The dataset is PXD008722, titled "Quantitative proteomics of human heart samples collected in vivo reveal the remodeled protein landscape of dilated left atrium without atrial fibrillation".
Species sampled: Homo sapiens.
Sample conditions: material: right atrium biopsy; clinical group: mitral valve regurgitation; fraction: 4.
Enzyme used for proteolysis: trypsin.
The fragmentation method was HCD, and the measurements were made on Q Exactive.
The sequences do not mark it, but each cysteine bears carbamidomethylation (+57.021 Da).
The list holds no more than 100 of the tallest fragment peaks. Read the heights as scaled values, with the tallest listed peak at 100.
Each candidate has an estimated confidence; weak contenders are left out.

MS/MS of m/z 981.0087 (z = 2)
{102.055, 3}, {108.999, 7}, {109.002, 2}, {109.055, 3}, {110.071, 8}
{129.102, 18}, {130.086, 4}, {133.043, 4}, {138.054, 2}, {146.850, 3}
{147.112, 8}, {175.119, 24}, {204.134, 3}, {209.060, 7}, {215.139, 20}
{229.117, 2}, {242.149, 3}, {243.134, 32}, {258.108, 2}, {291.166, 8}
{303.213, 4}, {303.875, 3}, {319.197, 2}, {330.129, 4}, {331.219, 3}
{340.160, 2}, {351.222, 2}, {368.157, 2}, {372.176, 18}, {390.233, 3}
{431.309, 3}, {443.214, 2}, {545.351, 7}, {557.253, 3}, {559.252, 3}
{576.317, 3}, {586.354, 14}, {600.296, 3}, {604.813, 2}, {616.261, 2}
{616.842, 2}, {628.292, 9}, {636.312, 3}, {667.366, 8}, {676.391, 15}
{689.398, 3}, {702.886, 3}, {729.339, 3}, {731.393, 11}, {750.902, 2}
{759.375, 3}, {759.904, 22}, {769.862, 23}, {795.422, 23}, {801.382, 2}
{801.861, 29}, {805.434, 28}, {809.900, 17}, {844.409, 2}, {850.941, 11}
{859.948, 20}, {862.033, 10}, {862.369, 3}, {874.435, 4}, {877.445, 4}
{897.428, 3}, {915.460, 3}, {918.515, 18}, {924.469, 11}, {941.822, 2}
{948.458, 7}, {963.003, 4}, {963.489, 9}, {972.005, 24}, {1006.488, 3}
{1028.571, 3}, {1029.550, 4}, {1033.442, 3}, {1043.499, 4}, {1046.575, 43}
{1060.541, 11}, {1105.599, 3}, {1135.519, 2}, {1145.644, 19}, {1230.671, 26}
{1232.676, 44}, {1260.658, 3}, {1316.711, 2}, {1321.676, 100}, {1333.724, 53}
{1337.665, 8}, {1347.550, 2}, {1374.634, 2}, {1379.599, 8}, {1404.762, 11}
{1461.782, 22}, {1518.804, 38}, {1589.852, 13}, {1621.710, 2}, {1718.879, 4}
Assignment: LEEAGGATSVQIEMNKKR
Confidence: near certain
Molecular formula: C81H141N25O29S | Calculated mass: 1960.0048 Da | Backbone bonds with an ion: 17 of 17 | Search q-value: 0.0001 | Neutral mass: 1960.003 Da | Order taken from the database: none
Peak assignments:
* 102.055 = imm(E)
* 175.119 = y1
* 215.139 = a2
* 242.149 = internal QI
* 243.134 = b2
* 258.108 = internal EAG
* 303.213 = y2
* 330.129 = internal EEA
* 372.176 = b3
* 431.309 = y3
* 443.214 = b4
* 545.351 = y4
* 557.253 = b6
* 600.296 = a7
* 616.842 = y10²⁺
* 628.292 = b7
* 667.366 = y11²⁺
* 676.391 = y5
* 702.886 = y12²⁺
* 729.339 = b8
* 731.393 = y13²⁺
* 750.902 = y14-H2O²⁺
* 759.904 = y14²⁺
* 795.422 = y15²⁺
* 805.434 = y6
* 850.941 = y16-H2O²⁺
* 859.948 = y16²⁺
* 897.428 = b10-H2O
* 915.460 = y17-H2O²⁺
* 918.515 = y7
* 924.469 = y17²⁺
* 972.005 = p-H2O²⁺
* 1028.571 = y8-H2O
* 1029.550 = y8-NH3
* 1043.499 = b11
* 1046.575 = y8
* 1145.644 = y9
* 1232.676 = y10
* 1333.724 = y11
* 1404.762 = y12
* 1461.782 = y13
* 1518.804 = y14
* 1589.852 = y15
* 1718.879 = y16